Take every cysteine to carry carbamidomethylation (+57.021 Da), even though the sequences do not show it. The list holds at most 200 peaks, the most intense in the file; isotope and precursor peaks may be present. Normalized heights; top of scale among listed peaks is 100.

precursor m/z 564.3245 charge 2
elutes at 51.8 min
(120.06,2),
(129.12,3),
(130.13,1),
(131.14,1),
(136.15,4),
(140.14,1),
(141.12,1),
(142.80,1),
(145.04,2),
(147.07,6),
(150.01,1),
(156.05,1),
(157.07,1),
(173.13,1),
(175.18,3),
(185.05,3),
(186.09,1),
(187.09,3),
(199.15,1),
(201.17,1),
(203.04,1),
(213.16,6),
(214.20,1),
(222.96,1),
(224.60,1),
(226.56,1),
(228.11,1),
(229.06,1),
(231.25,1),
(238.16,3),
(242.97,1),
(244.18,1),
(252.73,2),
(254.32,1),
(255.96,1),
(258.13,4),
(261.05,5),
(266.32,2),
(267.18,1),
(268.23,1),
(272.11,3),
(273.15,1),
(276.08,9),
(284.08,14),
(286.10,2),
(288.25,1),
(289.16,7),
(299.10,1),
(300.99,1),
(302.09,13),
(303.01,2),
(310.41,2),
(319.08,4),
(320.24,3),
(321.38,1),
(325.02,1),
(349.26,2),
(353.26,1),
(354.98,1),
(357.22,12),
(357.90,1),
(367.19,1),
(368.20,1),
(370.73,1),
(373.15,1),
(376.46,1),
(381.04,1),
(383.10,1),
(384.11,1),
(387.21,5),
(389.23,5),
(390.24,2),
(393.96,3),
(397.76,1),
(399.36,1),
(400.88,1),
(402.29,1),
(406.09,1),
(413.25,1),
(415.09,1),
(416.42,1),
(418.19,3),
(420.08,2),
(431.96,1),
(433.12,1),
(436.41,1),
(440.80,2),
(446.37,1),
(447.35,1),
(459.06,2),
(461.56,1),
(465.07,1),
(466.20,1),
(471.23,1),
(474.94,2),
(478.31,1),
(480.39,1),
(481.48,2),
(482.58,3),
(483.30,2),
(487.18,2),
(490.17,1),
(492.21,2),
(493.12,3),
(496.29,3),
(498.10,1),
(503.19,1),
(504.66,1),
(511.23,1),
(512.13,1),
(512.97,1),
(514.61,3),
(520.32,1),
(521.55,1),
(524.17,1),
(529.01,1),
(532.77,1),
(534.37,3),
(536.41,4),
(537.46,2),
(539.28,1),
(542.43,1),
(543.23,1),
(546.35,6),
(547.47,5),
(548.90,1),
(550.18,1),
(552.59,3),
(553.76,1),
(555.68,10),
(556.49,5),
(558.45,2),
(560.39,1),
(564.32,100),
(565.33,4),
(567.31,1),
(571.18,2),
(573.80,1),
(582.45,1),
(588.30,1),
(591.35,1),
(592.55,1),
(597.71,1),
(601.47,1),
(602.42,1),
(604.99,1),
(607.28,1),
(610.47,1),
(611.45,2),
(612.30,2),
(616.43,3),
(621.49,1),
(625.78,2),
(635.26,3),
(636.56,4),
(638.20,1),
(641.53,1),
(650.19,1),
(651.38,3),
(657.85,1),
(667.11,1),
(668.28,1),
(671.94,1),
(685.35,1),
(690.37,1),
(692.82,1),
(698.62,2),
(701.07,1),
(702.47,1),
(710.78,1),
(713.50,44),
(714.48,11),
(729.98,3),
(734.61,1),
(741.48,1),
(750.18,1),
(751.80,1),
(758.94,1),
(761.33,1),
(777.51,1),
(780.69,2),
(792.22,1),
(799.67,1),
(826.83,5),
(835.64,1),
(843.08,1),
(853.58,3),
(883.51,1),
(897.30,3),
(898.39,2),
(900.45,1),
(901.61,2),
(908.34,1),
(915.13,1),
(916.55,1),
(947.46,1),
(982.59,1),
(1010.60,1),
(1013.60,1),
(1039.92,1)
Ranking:
- ETALPGAVLTR (confidence 99%)
PTMs: none
Molecular formula: C49H86N14O16
Precursor error: -0.2 ppm
Share of listed intensity explained: 25%
Cleavages seen: 7 of 10
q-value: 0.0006
Protein's organism: Methylorubrum extorquens
Assigned peaks:
y1	175.18
y2	276.08
y3	389.23
y6	616.43
y7	713.50
y7++	357.22
b2	231.25
b3	302.09
y2-H2O	258.13
b2-H2O	213.16
b3-H2O	284.08
a4	387.21
y3 isotope	390.24
y7 isotope	714.48

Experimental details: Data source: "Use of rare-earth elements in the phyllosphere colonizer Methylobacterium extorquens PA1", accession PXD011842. Sample origin: Methylorubrum extorquens PA1. Sample conditions: strain: PA1; material: bacterial cells; setting: in planta (Arabidopsis thaliana phyllosphere). Enzyme used for proteolysis: trypsin. The fragmentation method was HCD, and the measurements were made on Orbitrap Fusion. Expect fragment mass errors of up to 0.5 m/z.